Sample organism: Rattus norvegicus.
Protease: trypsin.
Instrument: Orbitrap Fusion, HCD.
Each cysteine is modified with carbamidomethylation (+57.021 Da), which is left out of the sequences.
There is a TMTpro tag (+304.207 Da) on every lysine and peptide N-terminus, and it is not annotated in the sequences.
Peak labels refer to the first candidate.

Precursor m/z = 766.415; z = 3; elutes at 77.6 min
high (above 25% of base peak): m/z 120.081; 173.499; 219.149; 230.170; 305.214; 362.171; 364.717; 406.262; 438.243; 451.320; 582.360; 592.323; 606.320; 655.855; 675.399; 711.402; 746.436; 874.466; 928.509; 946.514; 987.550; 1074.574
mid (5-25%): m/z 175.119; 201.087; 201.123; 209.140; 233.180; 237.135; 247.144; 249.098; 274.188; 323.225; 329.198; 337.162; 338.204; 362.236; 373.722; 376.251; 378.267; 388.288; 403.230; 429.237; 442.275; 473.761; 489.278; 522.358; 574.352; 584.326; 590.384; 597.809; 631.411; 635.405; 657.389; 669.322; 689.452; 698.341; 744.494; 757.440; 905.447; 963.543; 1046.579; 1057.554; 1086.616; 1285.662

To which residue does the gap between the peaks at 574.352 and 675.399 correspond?
The match is threonine (T): gap 101.047, residue mass 101.048.

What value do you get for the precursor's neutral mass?
It is 2296.223 Da, since (m/z − 1.00728) × 3 gives that value.

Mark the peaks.
| m/z | ion |
|---|---|
| 201.087 | internal-AE |
| 209.140 | internal-HV-CO |
| 237.135 | internal-HV |
| 305.214 | cleaved tag |
| 337.162 | internal-AQH |
| 378.267 | a1 |
| 406.262 | b1 |
| 451.320 | y1 |
| 574.352 | b3 |
| 582.360 | y2 |
| 597.809 | b9-NH3^2 |
| 606.320 | b9^2 |
| 655.855 | b10^2 |
| 657.389 | b4-H2O |
| 675.399 | b4 |
| 711.402 | y3 |
| 746.436 | b5 |
| 874.466 | y4 |
| 928.509 | b7-H2O |
| 946.514 | b7 |
| 987.550 | y5 |
| 1046.579 | a8 |
| 1057.554 | b8-NH3 |
| 1074.574 | b8 |
| 1086.616 | y6 |

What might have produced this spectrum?
TPATAEAQHVIYEMK [0.90]

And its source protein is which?
Ethanolamine-phosphate phospho-lyase (Etnppl, M0R7F6), residues 381 to 395.

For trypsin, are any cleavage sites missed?
No site was missed.

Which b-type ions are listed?
b1, b3, b4, b5, b7, b8, b9 and b10.